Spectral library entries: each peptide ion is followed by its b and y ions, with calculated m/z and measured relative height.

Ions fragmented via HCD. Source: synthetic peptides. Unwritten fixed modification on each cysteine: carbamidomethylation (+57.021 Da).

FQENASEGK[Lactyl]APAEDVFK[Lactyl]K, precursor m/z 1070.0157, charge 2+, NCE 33
147.11|31% <y1>
276.13|34% <b2>
347.23|27% <y2>
405.18|22% <b3>
494.30|35% <y3>
593.37|24% <y4>
1005.53|100% <y8>
1076.56|63% <y9>
1333.70|24% <y11>

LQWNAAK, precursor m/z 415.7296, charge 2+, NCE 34
147.11|37% <y1>
202.12|1% <y4++>
218.15|7% <y2>
242.15|30% <b2>
359.19|1% <y6++>
403.23|27% <y4>
589.31|100% <y5>
717.37|22% <y6>

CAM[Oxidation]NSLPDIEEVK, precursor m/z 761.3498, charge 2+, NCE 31
147.11|22% <y1>
232.08|2% <b2>
246.18|22% <y2>
375.22|12% <y3>
493.15|1% <b4>
504.27|20% <y4>
572.30|3% <y10++>
617.35|12% <y5>
645.82|3% <y11++>
732.38|9% <y6>
829.43|100% <y7>
942.51|18% <y8>
1029.55|20% <y9>
1143.59|27% <y10>
1290.62|10% <y11>

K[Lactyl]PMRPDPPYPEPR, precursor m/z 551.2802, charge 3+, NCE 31
175.12|82% <y1>
249.64|7% <y4++>
272.17|75% <y2>
293.16|5% <b4++>
298.18|11% <b2>
331.17|18% <y5++>
341.69|4% <b5++>
379.70|4% <y6++>
399.20|94% <b6++>
401.21|3% <y3>
428.22|8% <y7++>
429.22|18% <b3>
447.73|28% <b7++>
496.26|17% <b8++>
498.27|74% <y4>
585.32|3% <b4>
612.31|9% <y10++>
626.31|3% <b10++>
661.33|20% <y5>
677.83|2% <y11++>
690.83|2% <b11++>
726.36|31% <y12++>
739.36|11% <b12++>
758.38|32% <y6>
797.40|37% <b6>
855.44|100% <y7>
894.45|11% <b7>
970.46|1% <y8>
1154.57|3% <b9>

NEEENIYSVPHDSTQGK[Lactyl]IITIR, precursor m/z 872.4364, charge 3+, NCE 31
175.12|12% <y1>
244.09|45% <b2>
288.20|2% <y2>
373.14|25% <b3>
389.25|18% <y3>
502.18|8% <b4>
502.33|14% <y4>
615.42|8% <y5>
616.22|10% <b5>
720.89|11% <y12++>
729.30|14% <b6>
769.42|100% <y13++>
815.53|2% <y6>
818.95|10% <y14++>
862.47|8% <y15++>
892.37|1% <b7>
944.00|30% <y16++>
1000.54|3% <y17++>
1000.61|4% <y8>
1057.49|1% <b18++>
1057.57|4% <y18++>
1078.47|1% <b9>
1101.66|6% <y9>
1122.09|8% <y19++>
1186.61|6% <y20++>
1188.69|9% <y10>
1303.72|13% <y11>
1440.78|3% <y12>
1537.83|32% <y13>
1636.90|2% <y14>
1723.93|1% <y15>
1887.00|1% <y16>

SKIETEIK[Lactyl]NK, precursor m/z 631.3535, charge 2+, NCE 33
147.11|6% <y1>
216.13|77% <b2>
261.16|20% <y2>
329.22|35% <b3>
402.73|1% <y6++>
458.26|11% <b4>
461.27|35% <y3>
501.28|1% <b8++>
523.79|1% <y8++>
559.31|3% <b5>
574.36|20% <y4>
587.84|13% <y9++>
688.35|5% <b6>
703.40|14% <y5>
801.44|6% <b7>
804.45|45% <y6>
933.49|81% <y7>
1001.55|5% <b8>
1046.57|100% <y8>
1115.59|2% <b9>

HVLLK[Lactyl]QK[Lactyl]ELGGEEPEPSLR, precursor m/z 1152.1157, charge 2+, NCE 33
175.12|40% <y1>
237.13|100% <b2>
350.22|57% <b3>
463.30|35% <b4>
472.29|74% <y4>
663.42|51% <b5>
698.38|77% <y6>
791.48|19% <b6>
827.43|34% <y7>
991.59|13% <b7>
1013.49|11% <y9>
1070.51|75% <y10>
1120.64|28% <b8>
1183.60|44% <y11>
1233.72|14% <b9>
1290.74|8% <b10>
1312.64|52% <y12>
1476.81|11% <b12>
1512.75|55% <y13>
1605.85|13% <b13>
1640.81|54% <y14>
1840.93|47% <y15>
1954.01|34% <y16>

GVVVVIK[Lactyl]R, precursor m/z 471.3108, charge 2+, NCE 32
157.10|49% <b2>
175.12|17% <y1>
256.17|54% <b3>
294.20|6% <y4++>
343.73|4% <y5++>
355.23|17% <b4>
375.24|16% <y2>
454.30|4% <b5>
488.32|47% <y3>
567.39|1% <b6>
587.39|100% <y4>
686.46|83% <y5>
767.50|2% <b7>
785.52|33% <y6>

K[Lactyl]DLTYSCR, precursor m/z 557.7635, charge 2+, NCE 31
175.12|69% <y1>
316.15|100% <b2>
343.65|12% <y5++>
400.19|2% <y6++>
429.23|53% <b3>
470.71|2% <b7++>
530.28|5% <b4>
693.35|2% <b5>
780.38|1% <b6>

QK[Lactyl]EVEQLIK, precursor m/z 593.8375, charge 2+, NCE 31
147.11|100% <y1>
260.20|52% <y2>
279.15|1% <b4++>
315.69|1% <y5++>
329.18|30% <b2>
343.67|2% <b5++>
373.28|25% <y3>
407.70|1% <b6++>
429.75|1% <y7++>
458.22|10% <b3>
464.24|5% <b7++>
501.34|31% <y4>
529.81|7% <y8++>
557.29|3% <b4>
630.38|61% <y5>
686.34|5% <b5>
814.39|5% <b6>
858.49|97% <y7>
927.48|6% <b7>
1058.61|15% <y8>

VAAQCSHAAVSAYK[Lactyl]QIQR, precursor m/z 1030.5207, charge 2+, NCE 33
171.11|27% <b2>
175.12|61% <y1>
242.15|15% <b3>
744.44|20% <y5>
907.50|24% <y6>
978.54|22% <y7>
1065.57|82% <y8>
1164.64|47% <y9>
1235.67|100% <y10>
1306.71|76% <y11>
1443.77|33% <y12>
1530.80|36% <y13>

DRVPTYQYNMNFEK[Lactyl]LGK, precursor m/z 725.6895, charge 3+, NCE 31
147.11|81% <y1>
159.11|1% <y3++>
204.13|72% <y2>
272.14|28% <b2>
285.16|16% <b5++>
317.22|42% <y3>
366.69|13% <b6++>
371.20|75% <b3>
397.23|3% <y6++>
430.72|15% <b7++>
468.26|13% <b4>
512.25|25% <b8++>
517.33|29% <y4>
569.30|91% <b5>
576.79|4% <y9++>
634.79|11% <b10++>
646.38|34% <y5>
691.81|4% <b11++>
732.37|81% <b6>
765.35|2% <b12++>
793.45|58% <y6>
854.41|3% <y13++>
860.43|100% <b7>
907.49|74% <y7>
1023.49|25% <b8>
1038.53|25% <y8>
1137.53|40% <b9>
1152.57|20% <y9>
1268.57|6% <b10>
1315.64|10% <y10>
1382.62|4% <b11>
1658.73|6% <b13>